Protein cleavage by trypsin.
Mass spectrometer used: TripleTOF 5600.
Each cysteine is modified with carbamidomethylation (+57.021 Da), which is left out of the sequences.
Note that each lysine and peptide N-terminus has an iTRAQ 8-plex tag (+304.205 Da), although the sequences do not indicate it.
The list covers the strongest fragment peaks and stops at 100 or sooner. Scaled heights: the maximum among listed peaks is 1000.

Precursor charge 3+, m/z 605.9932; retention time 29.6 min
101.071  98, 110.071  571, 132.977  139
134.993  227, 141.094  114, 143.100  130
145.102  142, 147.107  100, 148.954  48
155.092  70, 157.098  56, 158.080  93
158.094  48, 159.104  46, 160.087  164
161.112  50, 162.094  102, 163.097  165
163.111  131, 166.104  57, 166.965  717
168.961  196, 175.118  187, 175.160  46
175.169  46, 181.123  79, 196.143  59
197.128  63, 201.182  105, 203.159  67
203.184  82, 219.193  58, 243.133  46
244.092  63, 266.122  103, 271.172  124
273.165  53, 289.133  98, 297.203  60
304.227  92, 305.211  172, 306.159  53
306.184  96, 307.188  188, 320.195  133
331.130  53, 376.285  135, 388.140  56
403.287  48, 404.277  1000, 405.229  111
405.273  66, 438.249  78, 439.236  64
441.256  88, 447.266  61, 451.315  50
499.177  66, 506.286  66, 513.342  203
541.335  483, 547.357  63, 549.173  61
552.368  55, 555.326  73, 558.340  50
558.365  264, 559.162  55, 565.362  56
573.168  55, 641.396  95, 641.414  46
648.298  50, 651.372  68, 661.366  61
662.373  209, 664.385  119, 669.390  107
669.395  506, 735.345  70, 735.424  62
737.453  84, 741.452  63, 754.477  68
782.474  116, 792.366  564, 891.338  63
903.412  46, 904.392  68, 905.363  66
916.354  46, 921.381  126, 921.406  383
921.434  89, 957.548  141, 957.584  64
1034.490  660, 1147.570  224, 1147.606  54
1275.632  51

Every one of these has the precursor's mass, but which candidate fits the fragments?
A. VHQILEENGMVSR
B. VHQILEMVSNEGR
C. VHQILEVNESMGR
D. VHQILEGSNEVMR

Option D, VHQILEGSNEVMR. The number of matched b and y ions is 11 for A, 11 for B, 11 for C and 14 for D.

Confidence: near certain
Identified fragments:
mz,ion
404.277,b1+
1034.490,y9+
110.071,imm(H)
792.366,y7+
669.395,b3+
541.335,b2+
921.406,y8+
1147.570,y10+
513.342,a2+
175.118,y1+
305.211,intact tag
376.285,a1+
271.172,b2++
782.474,b4+
405.229,y3+
266.122,internal HQ
101.071,imm(Q)
289.133,y2-NH3+
641.396,a3+
735.345,y6+
904.392,y8-NH3+
244.092,internal NE
306.159,y2+
1275.632,y11+
158.094,y1-NH3+
243.133,internal LE
903.412,y8-H2O+